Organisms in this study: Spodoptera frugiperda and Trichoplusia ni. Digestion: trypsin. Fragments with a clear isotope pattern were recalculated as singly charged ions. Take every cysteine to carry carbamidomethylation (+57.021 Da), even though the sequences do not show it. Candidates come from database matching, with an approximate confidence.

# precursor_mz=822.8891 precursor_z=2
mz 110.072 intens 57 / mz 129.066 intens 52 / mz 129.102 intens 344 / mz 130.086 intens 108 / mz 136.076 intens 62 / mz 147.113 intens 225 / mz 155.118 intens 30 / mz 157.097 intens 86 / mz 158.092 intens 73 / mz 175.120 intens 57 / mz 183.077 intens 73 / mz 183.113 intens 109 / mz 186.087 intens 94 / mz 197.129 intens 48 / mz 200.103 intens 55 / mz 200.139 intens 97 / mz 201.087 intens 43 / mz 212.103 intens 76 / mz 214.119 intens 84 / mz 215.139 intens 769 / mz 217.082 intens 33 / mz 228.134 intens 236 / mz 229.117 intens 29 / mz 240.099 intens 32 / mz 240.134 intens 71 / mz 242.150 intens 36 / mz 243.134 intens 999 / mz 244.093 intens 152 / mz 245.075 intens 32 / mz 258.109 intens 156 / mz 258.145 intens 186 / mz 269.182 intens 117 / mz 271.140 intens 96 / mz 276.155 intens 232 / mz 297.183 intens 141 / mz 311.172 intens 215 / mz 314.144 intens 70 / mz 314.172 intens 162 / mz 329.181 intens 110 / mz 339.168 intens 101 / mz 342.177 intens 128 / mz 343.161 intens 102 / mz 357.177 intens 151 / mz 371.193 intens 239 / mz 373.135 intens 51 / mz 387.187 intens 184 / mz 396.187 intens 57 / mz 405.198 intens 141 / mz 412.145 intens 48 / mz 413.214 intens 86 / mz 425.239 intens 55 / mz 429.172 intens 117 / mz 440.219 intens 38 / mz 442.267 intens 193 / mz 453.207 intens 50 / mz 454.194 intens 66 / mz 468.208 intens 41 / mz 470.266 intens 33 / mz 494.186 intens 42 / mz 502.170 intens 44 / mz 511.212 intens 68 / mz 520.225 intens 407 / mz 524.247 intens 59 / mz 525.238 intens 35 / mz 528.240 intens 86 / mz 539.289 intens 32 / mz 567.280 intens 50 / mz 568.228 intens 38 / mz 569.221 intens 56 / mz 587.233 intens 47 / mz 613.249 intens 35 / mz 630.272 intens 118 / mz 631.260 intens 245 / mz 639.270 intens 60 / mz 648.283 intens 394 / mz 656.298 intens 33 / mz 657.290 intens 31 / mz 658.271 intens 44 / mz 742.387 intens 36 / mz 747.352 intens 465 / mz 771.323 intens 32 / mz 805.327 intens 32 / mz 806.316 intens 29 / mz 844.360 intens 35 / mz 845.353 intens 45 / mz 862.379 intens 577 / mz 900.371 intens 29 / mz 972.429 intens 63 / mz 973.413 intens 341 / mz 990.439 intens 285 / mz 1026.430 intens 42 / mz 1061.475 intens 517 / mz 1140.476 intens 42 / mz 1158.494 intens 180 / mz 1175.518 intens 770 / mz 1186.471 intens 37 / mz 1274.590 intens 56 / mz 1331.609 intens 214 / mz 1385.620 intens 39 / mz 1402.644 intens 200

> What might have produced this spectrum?
LEAGVNAQDVQDEEK
Confidence: near certain, 99%

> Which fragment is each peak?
{"147.113": "y(1)+", "276.155": "y(2)+", "405.198": "y(3)+", "520.225": "y(4)+", "648.283": "y(5)+", "747.352": "y(6)+", "862.379": "y(7)+", "990.439": "y(8)+", "1061.475": "y(9)+", "1175.518": "y(10)+", "1274.590": "y(11)+", "1331.609": "y(12)+", "1402.644": "y(13)+", "243.134": "b(2)+", "314.172": "b(3)+", "371.193": "b(4)+", "470.266": "b(5)+", "129.102": "y(1)-H2O+", "130.086": "y(1)-NH3+", "258.145": "y(2)-H2O+", "387.187": "y(3)-H2O+", "630.272": "y(5)-H2O+", "631.260": "y(5)-NH3+", "845.353": "y(7)-NH3+", "972.429": "y(8)-H2O+", "973.413": "y(8)-NH3+", "1158.494": "y(10)-NH3+", "1385.620": "y(13)-NH3+", "567.280": "b(6)-NH3+", "215.139": "a(2)+", "442.267": "a(5)+", "129.066": "internal-AG", "157.097": "internal-GV", "158.092": "internal-NA-CO", "183.077": "internal-EA-H2O", "186.087": "internal-NA", "200.103": "internal-AQ", "200.139": "internal-VQ-CO", "201.087": "internal-EA", "214.119": "internal-VN", "217.082": "internal-DE-CO", "228.134": "internal-VQ", "240.099": "internal-EAG-H2O", "244.093": "internal-QD", "245.075": "internal-DE", "258.109": "internal-EAG", "271.140": "internal-GVN", "314.144": "internal-NAQ", "342.177": "internal-AGVN", "343.161": "internal-QDV", "357.177": "internal-EAGV", "373.135": "internal-QDE", "413.214": "internal-VNAQ", "429.172": "internal-NAQD"}

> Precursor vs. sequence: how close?
The error is -0.1 ppm relative to the theoretical m/z of 822.8892.